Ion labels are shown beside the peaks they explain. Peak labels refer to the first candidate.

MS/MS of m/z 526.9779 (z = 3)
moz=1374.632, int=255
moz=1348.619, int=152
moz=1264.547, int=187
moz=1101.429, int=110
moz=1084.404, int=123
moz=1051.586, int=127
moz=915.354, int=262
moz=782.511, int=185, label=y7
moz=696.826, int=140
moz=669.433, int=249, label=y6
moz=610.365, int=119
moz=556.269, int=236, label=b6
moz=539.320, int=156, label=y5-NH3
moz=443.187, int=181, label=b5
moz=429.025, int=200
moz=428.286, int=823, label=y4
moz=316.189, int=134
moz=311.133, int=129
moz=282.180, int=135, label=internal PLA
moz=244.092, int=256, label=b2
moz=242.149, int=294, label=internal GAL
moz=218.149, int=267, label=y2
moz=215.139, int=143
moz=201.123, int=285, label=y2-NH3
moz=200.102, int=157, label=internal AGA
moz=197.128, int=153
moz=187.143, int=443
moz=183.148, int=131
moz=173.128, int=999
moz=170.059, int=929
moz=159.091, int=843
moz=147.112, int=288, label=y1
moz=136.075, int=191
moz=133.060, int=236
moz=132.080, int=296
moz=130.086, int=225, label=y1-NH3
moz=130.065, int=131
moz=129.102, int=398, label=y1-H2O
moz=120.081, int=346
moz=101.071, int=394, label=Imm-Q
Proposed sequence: DQAGALIQILQPLAK, 0.99
Molecular formula: C71H123N19O21; Explained intensity: 40%; Cleavages seen: 8 of 14; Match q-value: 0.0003; Observed mass: 1577.912 Da; Order not shown by the fragments: D1-Q2, A3-A5, I7-Q8, L10-Q11, P12-L13

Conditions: The peptides come from proteins digested with trypsin. The measurements were made on Q Exactive. Fragments with a clear isotope pattern were recalculated as singly charged ions.